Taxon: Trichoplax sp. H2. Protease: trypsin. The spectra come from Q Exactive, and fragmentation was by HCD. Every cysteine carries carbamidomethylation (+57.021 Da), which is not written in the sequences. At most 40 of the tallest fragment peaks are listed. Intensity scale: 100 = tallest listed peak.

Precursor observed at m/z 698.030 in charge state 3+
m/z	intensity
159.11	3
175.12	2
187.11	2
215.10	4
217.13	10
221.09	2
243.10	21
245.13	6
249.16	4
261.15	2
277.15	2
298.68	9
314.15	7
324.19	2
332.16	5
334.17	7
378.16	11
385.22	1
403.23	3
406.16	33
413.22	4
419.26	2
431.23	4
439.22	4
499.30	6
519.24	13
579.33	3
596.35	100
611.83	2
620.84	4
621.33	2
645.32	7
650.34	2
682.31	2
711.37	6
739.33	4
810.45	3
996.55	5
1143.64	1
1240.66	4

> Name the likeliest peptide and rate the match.
- (ac)-AEYLYGLPFSVVDPPNLR (confidence 0.99)

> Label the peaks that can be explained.
159.11 -> int. SV-CO, 175.12 -> y1, 187.11 -> int. SV, 215.10 -> a2, 217.13 -> int. PF-CO, 221.09 -> int. YG, 243.10 -> b2, 245.13 -> int. PF, 249.16 -> int. YL-CO, 277.15 -> int. YL, 298.68 -> y5++, 314.15 -> int. PFS-H2O, 332.16 -> int. PFS, 334.17 -> int. LYG, 378.16 -> a3, 385.22 -> y3-NH3, 406.16 -> b3, 431.23 -> int. YGLP, 499.30 -> y4, 519.24 -> b4, 579.33 -> y5-NH3, 596.35 -> y5, 611.83 -> y11-H2O++, 620.84 -> y11++, 645.32 -> int. PFSVVD, 682.31 -> b5, 711.37 -> y6, 739.33 -> b6, 810.45 -> y7, 996.55 -> y9, 1240.66 -> y11

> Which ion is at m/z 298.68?
The identity of the m/z 298.68 peak is y5++: the last 5 residues (PPNLR), charge 2+.